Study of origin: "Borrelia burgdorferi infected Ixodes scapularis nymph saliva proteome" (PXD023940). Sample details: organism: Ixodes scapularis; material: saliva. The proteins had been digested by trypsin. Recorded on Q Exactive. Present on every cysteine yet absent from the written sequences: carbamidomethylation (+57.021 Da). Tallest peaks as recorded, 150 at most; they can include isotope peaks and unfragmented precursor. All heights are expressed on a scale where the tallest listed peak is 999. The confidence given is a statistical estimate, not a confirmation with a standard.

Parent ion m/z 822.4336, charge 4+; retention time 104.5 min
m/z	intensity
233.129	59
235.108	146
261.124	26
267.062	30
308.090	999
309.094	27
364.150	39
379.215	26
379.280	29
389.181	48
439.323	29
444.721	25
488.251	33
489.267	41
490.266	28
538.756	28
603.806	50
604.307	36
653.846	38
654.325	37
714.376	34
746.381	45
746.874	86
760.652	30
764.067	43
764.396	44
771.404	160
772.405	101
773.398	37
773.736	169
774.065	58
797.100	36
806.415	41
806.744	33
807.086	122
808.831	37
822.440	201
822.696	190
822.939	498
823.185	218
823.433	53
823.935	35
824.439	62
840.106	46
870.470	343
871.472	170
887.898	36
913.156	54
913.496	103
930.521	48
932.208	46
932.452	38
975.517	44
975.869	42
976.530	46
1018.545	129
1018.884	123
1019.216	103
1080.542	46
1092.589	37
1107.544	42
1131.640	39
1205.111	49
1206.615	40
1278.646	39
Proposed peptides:
1. SFESVSLKFESWGLDKLLNHVVGPQPGSTK	probable, 90%
Modifications: none; Molecular formula: C150H232N38O45; Precursor error: +0.6 ppm; Matched intensity: 25%; Cleavages seen: 9 of 29; Neutral mass: 3285.705 Da; Stretches of unproven order: S1-F2, S4-V5, S6-W12, G13-H20, P24-Q25, P26-K30
Peak assignments:
  235.108 b2
  364.150 b3
  489.267 y5
  490.266 y5 M+1
  714.376 y7
  771.404 y8
  772.405 y8 M+1
  773.398 b20³⁺
  806.415 b21³⁺
  806.744 b21³⁺ M+1
  870.470 y9
  871.472 y9 M+1
  913.156 y25³⁺
  913.496 y25³⁺ M+1
  930.521 y18²⁺
  1278.646 b23-NH3²⁺